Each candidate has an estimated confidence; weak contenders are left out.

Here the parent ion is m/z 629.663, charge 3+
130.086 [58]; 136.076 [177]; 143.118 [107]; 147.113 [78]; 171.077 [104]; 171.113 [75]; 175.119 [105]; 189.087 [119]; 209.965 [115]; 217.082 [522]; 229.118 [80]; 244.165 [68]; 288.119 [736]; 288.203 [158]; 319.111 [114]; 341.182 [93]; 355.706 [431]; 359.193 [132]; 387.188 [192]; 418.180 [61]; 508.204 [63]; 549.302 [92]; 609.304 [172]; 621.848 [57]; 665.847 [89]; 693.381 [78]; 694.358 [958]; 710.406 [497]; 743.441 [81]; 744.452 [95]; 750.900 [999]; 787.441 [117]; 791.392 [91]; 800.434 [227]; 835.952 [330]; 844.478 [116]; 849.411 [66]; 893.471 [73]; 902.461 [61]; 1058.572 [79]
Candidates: {"TDAVLGIYTQDPQGRPR": "99%"}
Modifications: none
Calculated mass: 1885.9646 Da
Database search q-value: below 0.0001
Protein match: Uncharacterized protein (H16_B0470, Q0K407)
Protein's organism: Cupriavidus necator
Order taken from the database: Y8-D11, P12-P16
Marked peaks:
imm Y: 136.08
internal-AV-CO: 143.12
internal-AV: 171.11
y(1): 175.12
a(2): 189.09
b(2): 217.08
b(3): 288.12
y(6) 2+: 355.71
a(4): 359.19
b(4): 387.19
internal-YTQD: 508.20
y(10) 2+: 609.30
y(11) 2+: 665.85
y(6)-NH3: 693.38
y(12) 2+: 694.36
y(6): 710.41
y(13) 2+: 750.90
y(14) 2+: 800.43
y(15) 2+: 835.95
y(16) 2+: 893.47

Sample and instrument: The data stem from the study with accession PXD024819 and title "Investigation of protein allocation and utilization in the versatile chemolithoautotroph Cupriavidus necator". Species: Cupriavidus necator H16. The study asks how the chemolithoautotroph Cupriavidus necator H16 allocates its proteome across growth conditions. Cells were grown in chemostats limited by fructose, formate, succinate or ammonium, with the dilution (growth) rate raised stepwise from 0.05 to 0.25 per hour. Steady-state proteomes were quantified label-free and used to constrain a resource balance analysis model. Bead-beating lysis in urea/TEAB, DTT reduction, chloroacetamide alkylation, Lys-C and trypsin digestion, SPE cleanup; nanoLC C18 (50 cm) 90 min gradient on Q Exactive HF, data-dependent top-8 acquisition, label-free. Recorded for this sample: strain: H16 (DSM 428); genome: GCA_000009285.2; material: whole cells; setting: chemostat steady state; medium: minimal medium, ammonium limitation (fructose carbon source); dilution rate: 0.25 per hour. The sample was digested using trypsin. Mass spectrometer Q Exactive HF, fragmentation HCD.